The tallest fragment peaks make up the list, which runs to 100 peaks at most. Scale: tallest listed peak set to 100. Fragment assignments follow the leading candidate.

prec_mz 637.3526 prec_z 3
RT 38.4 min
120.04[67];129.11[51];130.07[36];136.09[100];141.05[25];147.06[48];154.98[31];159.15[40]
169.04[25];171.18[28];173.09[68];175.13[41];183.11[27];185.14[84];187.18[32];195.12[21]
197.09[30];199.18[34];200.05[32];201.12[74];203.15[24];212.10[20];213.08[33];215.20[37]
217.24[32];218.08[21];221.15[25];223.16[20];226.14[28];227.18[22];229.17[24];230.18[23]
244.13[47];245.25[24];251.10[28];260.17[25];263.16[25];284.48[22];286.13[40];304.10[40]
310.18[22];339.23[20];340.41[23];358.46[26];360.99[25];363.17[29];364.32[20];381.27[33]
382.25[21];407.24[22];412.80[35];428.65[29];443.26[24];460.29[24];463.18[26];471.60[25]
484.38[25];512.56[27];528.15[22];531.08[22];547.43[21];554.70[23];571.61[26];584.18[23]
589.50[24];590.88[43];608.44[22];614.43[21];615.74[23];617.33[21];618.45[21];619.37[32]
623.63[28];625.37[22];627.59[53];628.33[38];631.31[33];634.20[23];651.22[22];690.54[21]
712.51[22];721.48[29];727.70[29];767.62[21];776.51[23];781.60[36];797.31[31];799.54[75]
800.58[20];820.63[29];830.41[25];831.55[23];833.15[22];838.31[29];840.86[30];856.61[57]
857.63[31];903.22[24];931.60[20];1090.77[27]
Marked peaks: 129.11 a1 or y1-18, 136.09 imm. Y, 147.06 y1, 260.17 y2, 407.24 y3, 625.37 b5, 631.31 prec-18^3+, 712.51 b6, 721.48 y6, 799.54 b7, 800.58 b7 M+1, 820.63 y7, 1090.77 b9
Hits:
* RIELLSSYQVNSLM[Oxidation]LK	very high, 99%
Modifications: oxidation on M14
Molecular formula: C84H144N22O26S
Error: +0.9 ppm
Intensity explained: 16%
Bonds covered: 8 of 15

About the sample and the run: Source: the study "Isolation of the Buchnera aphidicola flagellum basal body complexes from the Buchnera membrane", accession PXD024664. The sample was taken from Buchnera aphidicola str. APS (Acyrthosiphon pisum). Tests a procedure to isolate flagellum basal body complexes from the membrane of the aphid endosymbiont Buchnera aphidicola. Samples were taken at five successive purification steps (lysate, pH 10, first spin, third spin, final pellet) and analysed by proteomics to follow the enrichment of flagellum-related proteins. Conditions of this sample: strain: APS (symbiont of Acyrthosiphon pisum); material: Buchnera cells isolated from pea aphids; host: Acyrthosiphon pisum line LSR1, 4th instar. Proteolysis: trypsin. Run on Orbitrap Fusion. Fragment tolerance: 0.5 m/z.